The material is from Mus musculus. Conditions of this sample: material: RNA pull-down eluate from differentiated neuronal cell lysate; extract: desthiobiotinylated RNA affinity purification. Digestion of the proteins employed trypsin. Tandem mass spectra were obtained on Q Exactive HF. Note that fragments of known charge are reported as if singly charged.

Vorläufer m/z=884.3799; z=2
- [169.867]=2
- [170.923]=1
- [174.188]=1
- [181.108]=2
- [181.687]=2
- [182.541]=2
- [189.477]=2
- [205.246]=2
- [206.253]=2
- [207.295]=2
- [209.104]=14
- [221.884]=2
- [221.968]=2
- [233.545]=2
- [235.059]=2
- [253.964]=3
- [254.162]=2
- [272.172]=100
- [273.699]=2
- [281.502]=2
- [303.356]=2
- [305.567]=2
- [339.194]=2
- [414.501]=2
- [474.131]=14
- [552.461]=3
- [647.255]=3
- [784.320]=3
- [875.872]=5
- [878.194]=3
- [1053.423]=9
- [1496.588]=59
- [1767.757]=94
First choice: HAETSGGSGPGDSGPSDPR (tentative, 60%)
Ion assignments: 272.172 -> y2 +PR; 209.104 -> b2 +HA; 784.320 -> b9; 1053.423 -> b12 +PGD; 1496.588 -> b17; 254.162 -> y2-H2O; 181.108 -> a2; 875.872 -> prec-NH3++; 1767.757 -> prec